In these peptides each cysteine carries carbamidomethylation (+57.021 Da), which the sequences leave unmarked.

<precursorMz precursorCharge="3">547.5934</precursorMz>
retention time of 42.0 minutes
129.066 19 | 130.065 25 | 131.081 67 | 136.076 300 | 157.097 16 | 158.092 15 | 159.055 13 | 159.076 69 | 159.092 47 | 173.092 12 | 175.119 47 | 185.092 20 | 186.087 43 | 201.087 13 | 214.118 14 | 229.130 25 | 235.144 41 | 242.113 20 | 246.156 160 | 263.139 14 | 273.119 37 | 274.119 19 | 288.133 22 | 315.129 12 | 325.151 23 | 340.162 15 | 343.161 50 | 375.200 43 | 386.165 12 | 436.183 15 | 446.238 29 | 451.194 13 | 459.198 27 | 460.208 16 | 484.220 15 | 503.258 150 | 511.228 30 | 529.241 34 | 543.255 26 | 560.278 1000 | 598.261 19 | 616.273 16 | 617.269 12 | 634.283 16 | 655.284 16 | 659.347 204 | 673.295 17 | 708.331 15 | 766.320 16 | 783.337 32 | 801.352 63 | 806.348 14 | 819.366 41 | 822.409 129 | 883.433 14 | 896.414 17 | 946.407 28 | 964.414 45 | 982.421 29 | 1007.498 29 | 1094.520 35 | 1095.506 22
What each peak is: 175.119 = y1 +R | 560.278 = y5 | 659.347 = y6 +V | 822.409 = y7 +Y | 819.366 = b8 | 982.421 = b9 +Y | 158.092 = y1-NH3 | 273.119 = y2-NH3 | 543.255 = y5-NH3 | 673.295 = b7-H2O | 801.352 = b8-H2O | 964.414 = b9-H2O | 129.066 = internal AG | 131.081 = internal GT-CO | 159.076 = internal GT | 235.144 = internal YV-CO | 263.139 = internal YV | 315.129 = internal AQD | 386.165 = internal AAQD | 136.076 = Y immonium
Proposed peptide: KAGTMSDQYVAAQDR - probable
Formula: C67H109N21O25S | Matched intensity: 64% | Bond coverage: 4 of 14 | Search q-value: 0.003 | Observed mass: 1639.758 Da | Residues whose order the peaks leave open: K1-Q8, A11-D14

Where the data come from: Digest: trypsin. MS/MS on Q Exactive, fragmentation by HCD.